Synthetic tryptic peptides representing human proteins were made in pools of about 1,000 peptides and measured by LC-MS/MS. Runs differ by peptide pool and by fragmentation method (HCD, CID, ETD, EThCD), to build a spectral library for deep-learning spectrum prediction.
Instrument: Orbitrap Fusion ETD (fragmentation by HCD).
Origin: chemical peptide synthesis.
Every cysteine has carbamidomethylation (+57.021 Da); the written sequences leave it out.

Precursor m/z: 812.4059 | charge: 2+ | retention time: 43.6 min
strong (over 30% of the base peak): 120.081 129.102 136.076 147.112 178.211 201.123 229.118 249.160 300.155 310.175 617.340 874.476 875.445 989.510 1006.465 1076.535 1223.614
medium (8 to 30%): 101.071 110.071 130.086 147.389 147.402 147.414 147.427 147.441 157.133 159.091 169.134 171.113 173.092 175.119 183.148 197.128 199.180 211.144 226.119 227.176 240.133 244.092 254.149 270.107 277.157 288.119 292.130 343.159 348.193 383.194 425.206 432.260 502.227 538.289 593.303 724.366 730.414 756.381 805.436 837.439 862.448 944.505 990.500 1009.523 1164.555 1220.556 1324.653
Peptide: LDATFSDGSLGQWVK
Posterior probability: 0.99
PTMs: none | Monoisotopic mass: 1622.7940 Da | Precursor error: +2.0 ppm | Share of listed intensity explained: 46% | Cleavages seen: 9 of 14 | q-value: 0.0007 | Neutral mass: 1622.797 Da | Cleavage: one end was not made by the enzyme | Order not shown by the fragments: L1-D2, G8-L10, G11-Q12, W13-V14
Assigned peaks:
immonium Q: 101.071
immonium F: 120.081
y1-H2O: 129.102
y1-NH3: 130.086
y1: 147.112
immonium W: 159.091
a2: 201.123
b2: 229.118
int DAT-H2O: 270.107
int DAT: 288.119
b3: 300.155
b4-H2O: 383.194
y3: 432.260
y5: 617.340
y8: 874.476
y9: 989.510
y9+i: 990.500
y10: 1076.535
y11: 1223.614
y12: 1324.653